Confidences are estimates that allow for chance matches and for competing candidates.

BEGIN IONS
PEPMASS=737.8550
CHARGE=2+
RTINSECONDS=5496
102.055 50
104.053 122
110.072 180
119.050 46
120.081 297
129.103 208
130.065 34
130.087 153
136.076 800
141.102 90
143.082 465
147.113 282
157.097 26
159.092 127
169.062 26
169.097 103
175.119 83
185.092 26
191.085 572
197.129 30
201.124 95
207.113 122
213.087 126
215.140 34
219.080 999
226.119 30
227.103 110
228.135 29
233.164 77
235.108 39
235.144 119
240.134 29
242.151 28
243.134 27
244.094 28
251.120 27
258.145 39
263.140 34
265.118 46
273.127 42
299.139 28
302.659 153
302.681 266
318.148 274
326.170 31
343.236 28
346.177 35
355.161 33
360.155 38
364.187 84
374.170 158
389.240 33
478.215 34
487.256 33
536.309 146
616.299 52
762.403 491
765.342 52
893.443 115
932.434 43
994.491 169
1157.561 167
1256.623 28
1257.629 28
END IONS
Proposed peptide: SMVYTMPEFLEK (0.99)
Mods: none
Error: +4.8 ppm
Explained intensity: 69%
Bonds covered: 8 of 11
Stretches of unproven order: S1-M2, P7-E8, L10-E11
Peak identities: 147.113 [y1] | 389.240 [y3] | 536.309 [y4] | 762.403 [y6] | 893.443 [y7] | 994.491 [y8] | 1157.561 [y9] | 1256.623 [y10] | 219.080 [b2] | 318.148 [b3] | 129.103 [y1-H2O] | 130.087 [y1-NH3] | 258.145 [y2-H2O] | 191.085 [a2] | 215.140 [internal LE-CO] | 227.103 [internal PE] | 235.144 [internal VY-CO] | 243.134 [internal LE] | 263.140 [internal VY] | 265.118 [internal YT] | 346.177 [internal VYT-H2O] | 364.187 [internal VYT] | 374.170 [internal PEF] | 487.256 [internal PEFL] | 616.299 [internal PEFLE] | 102.055 [Imm-E] | 104.053 [Imm-M] | 120.081 [Imm-F] | 136.076 [Imm-Y] | 1257.629 [y10 13C]

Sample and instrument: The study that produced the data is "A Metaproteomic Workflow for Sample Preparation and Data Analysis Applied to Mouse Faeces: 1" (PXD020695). Faecal microbial cells extracted in phosphate/Tween buffer, SDS lysis with bead beating, acetone/methanol precipitation, LysC/trypsin digestion, C18 StageTips; EASY-nLC 1200 with 20 cm C18 column, 113 min gradient, Q Exactive HF top-12 DDA with HCD. Experimental condition: organism: mouse gut metagenome; material: faeces. Cleaved with trypsin. MS instrument: Q Exactive HF | fragmentation: HCD.